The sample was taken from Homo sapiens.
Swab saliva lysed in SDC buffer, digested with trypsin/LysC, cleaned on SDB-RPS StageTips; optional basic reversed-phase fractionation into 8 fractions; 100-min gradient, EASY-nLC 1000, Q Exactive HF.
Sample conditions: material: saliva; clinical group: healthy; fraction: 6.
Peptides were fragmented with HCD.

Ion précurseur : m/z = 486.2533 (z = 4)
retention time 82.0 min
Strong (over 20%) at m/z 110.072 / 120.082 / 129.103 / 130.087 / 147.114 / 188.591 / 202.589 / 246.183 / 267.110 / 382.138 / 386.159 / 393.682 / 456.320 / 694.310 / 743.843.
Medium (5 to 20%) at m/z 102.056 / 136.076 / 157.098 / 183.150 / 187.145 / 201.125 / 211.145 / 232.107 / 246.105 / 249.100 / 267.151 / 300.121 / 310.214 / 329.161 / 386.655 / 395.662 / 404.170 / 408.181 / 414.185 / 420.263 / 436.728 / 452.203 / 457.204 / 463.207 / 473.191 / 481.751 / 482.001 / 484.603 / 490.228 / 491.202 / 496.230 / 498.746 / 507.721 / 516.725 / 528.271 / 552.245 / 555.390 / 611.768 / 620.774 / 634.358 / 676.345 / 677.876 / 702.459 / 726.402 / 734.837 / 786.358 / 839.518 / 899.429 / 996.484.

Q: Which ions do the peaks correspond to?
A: imm. E = 102.056 | imm. H = 110.072 | imm. F = 120.082 | y1-H2O = 129.103 | y1-NH3 = 130.087 | y1 = 147.114 | internal PL-CO = 183.150 | b3++ = 202.589 | internal PL = 211.145 | b4++ = 246.105 | y2 = 246.183 | b2-H2O = 249.100 | b2 = 267.110 | internal PSD = 300.121 | internal VPL = 310.214 | b3-H2O = 386.159 | b7-H2O++ = 386.655 | b7++ = 395.662 | b3 = 404.170 | b11+++ = 414.185 | y7++ = 420.263 | b8++ = 452.203 | y4 = 456.320 | b12+++ = 463.207 | b4-H2O = 473.191 | parent-H2O++++ = 481.751 | parent-NH3++++ = 482.001 | y13+++ = 484.603 | b4 = 491.202 | b13+++ = 496.230 | b9-H2O++ = 507.721 | b9++ = 516.725 | b10++ = 552.245 | y5 = 555.390 | b11-H2O++ = 611.768 | b11++ = 620.774 | y11++ = 634.358 | y12++ = 677.876 | b12++ = 694.310 | y6 = 702.459 | y13++ = 726.402 | b13-H2O++ = 734.837 | b13++ = 743.843 | y7 = 839.518

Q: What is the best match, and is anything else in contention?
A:
1) HEHSPSDLEAHFVPLVK [99%]

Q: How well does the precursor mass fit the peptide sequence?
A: Theoretical m/z = 486.2509, thus error = +5.0 ppm.

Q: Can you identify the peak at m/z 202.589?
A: It is b3++ at m/z 202.589: the first 3 residues (HEH), charge 2+.

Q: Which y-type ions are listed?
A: y1, y2, y4, y5, y6, y7, y11, y12 and y13.